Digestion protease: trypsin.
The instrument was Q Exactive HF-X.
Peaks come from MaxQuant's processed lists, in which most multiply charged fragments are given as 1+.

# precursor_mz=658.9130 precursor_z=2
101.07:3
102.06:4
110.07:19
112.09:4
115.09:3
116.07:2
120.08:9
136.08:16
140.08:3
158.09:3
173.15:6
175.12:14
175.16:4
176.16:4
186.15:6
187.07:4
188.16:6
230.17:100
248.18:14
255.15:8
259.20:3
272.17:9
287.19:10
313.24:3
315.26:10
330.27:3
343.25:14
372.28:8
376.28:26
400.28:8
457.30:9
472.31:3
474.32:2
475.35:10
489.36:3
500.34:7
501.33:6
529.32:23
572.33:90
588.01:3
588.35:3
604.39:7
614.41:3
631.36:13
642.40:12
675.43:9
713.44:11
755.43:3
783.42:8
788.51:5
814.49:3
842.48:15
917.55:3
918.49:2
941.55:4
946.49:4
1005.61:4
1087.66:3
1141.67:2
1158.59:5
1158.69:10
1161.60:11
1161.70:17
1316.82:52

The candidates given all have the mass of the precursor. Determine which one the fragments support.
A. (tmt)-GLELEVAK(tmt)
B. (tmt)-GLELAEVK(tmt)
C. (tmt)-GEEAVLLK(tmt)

B

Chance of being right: 99%
Explained peaks: 230.17 is cleaved tag; 1316.82 is prec; 376.28 is y1; 529.32 is b3; 842.48 is b6; 642.40 is b4; 713.44 is b5; 287.19 is b1; 475.35 is y2; 675.43 is y4; 400.28 is b2; 372.28 is a2; 604.39 is y3; 501.33 is a3; 788.51 is y5; 941.55 is b7; 102.06 is imm. E; 259.20 is a1; 814.49 is a6; 614.41 is a4; 917.55 is y6